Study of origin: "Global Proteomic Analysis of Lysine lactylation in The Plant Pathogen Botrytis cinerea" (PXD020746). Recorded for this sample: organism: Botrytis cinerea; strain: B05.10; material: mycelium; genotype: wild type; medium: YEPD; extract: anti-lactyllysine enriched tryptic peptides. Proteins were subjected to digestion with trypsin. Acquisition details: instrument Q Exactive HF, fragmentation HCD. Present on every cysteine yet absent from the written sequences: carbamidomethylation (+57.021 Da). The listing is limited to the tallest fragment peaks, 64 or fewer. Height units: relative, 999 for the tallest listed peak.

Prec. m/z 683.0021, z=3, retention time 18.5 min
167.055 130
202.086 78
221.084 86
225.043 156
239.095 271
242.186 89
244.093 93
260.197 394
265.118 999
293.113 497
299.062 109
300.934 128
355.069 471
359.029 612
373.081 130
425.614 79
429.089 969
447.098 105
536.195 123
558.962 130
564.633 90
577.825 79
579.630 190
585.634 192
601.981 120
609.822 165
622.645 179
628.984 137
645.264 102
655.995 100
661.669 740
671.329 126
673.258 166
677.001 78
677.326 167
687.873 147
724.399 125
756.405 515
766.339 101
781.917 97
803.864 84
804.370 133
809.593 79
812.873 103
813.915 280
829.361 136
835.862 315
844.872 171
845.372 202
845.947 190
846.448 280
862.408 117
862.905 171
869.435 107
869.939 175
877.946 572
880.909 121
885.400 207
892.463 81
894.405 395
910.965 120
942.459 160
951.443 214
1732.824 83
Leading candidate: YEQDHRPEM[Oxidation]NK[hydroxyisobutyryl]GTVIK
Certainty: 80%
Other candidates: none close
Peak labels:
260.197 → y2 +IK
609.822 → y10^2
687.873 → y11^2 +R
756.405 → y12^2 +H
813.915 → y13^2 +D
877.946 → y14^2 +Q
585.634 → y14^3
942.459 → y15^2 +E
293.113 → b2 +YE
536.195 → b4 +QD
673.258 → b5 +H
829.361 → b6 +R
844.872 → b13^2
894.405 → b14^2 +V
242.186 → y2-H2O
577.825 → y10-CH4SO^2
724.399 → y12-CH4SO^2
781.917 → y13-CH4SO^2
845.947 → y14-CH4SO^2
869.435 → y14-NH3^2
835.862 → b13-H2O^2
885.400 → b14-H2O^2
265.118 → a2
645.264 → a5
661.669 → parent-CH4SO^3
677.001 → parent-H2O^3
677.326 → parent-NH3^3
244.093 → internal QD
845.372 → b13^2 iso1
846.448 → y14-CH4SO^2 iso1
869.939 → y14-NH3^2 iso1